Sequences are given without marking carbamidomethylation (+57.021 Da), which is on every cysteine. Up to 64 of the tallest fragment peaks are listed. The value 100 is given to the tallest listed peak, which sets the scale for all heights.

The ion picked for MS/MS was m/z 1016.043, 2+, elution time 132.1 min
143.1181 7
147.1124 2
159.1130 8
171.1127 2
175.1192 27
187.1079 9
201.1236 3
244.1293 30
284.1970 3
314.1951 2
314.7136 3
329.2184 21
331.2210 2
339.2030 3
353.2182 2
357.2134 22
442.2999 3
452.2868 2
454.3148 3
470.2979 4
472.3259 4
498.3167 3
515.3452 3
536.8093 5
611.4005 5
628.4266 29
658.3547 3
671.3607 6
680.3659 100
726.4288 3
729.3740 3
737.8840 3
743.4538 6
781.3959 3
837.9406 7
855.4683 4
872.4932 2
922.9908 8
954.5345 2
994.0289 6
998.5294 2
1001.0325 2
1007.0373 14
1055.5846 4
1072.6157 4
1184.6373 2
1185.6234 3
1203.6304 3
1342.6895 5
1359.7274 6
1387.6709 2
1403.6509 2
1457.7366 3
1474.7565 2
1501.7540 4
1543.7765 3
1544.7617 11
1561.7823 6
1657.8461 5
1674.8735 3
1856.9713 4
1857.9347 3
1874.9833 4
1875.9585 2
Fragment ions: 680.3659 is y_12++, 244.1293 is b_3, 628.4266 is y_5, 175.1192 is y_1, 357.2134 is b_4, 329.2184 is a_4, 1007.0373 is prec-H2O++, 1544.7617 is y_14-NH3, 187.1079 is b_2, 159.1130 is a_2, 922.9908 is y_17++, 143.1181 is internal GI-CO, 837.9406 is y_15++, 1359.7274 is y_12, 743.4538 is y_6, 671.3607 is y_12-H2O++, 1561.7823 is y_14, 611.4005 is y_5-NH3, 1342.6895 is y_12-NH3, 536.8093 is y_9++, 1657.8461 is y_15-NH3, 1055.5846 is y_9-NH3, 1856.9713 is b_18, 1072.6157 is y_9, 855.4683 is y_7-NH3, 470.2979 is b_5, 1457.7366 is y_13-NH3, 498.3167 is y_4-NH3, 781.3959 is y_14++, 442.2999 is a_5, 515.3452 is y_4, 1543.7765 is y_14-H2O, 339.2030 is b_4-H2O, 201.1236 is internal IS, 737.8840 is y_13++, 454.3148 is internal IAIR, 726.4288 is y_6-NH3, 1674.8735 is y_15, 284.1970 is internal GII, 729.3740 is b_8, 171.1127 is internal GI, 452.2868 is b_5-H2O, 1474.7565 is y_13, 954.5345 is y_8-NH3, 1184.6373 is y_10-NH3, 331.2210 is y_2, 872.4932 is y_7, 1403.6509 is b_14, 314.1951 is y_2-NH3
Sequence: SVGIISDGTETVEDIAIRR [very strong, 99%]
Mods: none; Chemical formula: C85H147N25O32; Explained intensity: 90%; Bonds covered: 14 of 18; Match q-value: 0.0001; Source protein: Sodium/potassium-transporting ATPase subunit alpha (eat-6, Q27461); Location: 603-621; Order taken from the database: S1-V2, T9-E10, T11-V12, A16-I17

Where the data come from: Species in the dataset: Caenorhabditis elegans and Homo sapiens. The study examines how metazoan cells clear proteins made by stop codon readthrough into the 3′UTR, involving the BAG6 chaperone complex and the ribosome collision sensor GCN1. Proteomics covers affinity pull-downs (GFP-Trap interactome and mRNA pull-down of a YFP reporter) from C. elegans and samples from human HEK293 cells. For digestion, trypsin was used. Fragmentation by HCD; spectra measured on Q Exactive HF.